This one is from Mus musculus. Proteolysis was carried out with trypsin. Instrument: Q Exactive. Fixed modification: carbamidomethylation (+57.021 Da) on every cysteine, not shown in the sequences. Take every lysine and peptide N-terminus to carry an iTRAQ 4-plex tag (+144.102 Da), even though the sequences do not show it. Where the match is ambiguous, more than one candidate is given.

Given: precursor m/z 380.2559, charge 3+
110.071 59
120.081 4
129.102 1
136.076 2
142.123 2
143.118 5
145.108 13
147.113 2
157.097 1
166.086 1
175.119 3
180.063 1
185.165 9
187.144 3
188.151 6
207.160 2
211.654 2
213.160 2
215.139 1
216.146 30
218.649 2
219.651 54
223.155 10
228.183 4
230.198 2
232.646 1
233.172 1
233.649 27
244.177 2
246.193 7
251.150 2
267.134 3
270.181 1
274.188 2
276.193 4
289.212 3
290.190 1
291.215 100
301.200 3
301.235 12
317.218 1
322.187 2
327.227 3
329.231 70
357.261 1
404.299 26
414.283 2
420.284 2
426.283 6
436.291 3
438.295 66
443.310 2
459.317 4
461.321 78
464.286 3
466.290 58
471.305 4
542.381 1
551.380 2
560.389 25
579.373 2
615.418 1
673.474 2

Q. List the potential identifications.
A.
1. ALHLVGLK | firm

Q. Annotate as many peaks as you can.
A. 110.071 -> imm. H, 129.102 -> int(VG-CO), 145.108 -> whole tag, 157.097 -> int(VG), 185.165 -> int(LV-CO), 188.151 -> a1, 213.160 -> int(LV), 216.146 -> b1, 223.155 -> int(LH-CO), 233.649 -> b3++, 251.150 -> int(LH), 270.181 -> int(LVG), 274.188 -> y1-NH3, 290.190 -> b4++, 291.215 -> y1, 301.235 -> a2, 329.231 -> b2, 404.299 -> y2, 438.295 -> a3, 443.310 -> y3-H2O, 461.321 -> y3, 466.290 -> b3, 542.381 -> y4-H2O, 551.380 -> a4, 560.389 -> y4, 579.373 -> b4, 673.474 -> y5

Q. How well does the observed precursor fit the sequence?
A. The computed m/z is 380.2565; the error is therefore -1.6 ppm.

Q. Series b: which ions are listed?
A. b1, b2, b3 and b4.

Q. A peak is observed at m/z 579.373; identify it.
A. The annotation at m/z 579.373 is b4, which stands for the first 4 residues (ALHL), charge 1+.

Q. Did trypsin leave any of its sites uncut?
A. No.